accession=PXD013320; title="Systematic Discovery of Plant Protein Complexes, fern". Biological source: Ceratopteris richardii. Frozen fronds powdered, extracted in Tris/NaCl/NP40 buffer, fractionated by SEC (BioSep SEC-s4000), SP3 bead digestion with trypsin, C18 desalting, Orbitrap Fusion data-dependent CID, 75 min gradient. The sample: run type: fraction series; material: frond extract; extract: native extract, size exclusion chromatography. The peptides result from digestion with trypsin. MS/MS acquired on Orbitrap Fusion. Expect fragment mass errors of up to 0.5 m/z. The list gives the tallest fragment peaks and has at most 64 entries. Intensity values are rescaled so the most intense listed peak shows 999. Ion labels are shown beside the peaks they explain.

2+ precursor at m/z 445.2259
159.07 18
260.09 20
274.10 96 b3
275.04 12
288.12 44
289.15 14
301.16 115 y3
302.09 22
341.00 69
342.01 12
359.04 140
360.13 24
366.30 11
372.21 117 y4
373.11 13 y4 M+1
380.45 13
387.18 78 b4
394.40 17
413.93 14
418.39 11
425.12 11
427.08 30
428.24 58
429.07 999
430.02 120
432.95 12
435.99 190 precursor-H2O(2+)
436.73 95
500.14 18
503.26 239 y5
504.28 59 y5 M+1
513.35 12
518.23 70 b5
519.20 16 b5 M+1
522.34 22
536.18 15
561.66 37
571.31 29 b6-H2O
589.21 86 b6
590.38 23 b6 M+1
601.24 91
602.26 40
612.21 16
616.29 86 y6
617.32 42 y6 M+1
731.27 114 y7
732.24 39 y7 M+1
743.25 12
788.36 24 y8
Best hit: TGDIMAPGK - 99%
Mods: none
Intensity explained: 41%
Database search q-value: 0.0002
Source protein: 3-isopropylmalate dehydrogenase (KP509_37G068000, A0A8T2Q8P5)
Protein positions: 397-405
Protein's organism: Ceratopteris richardii
Observed mass: 888.437 Da
Residues the ladder does not order: P7-K9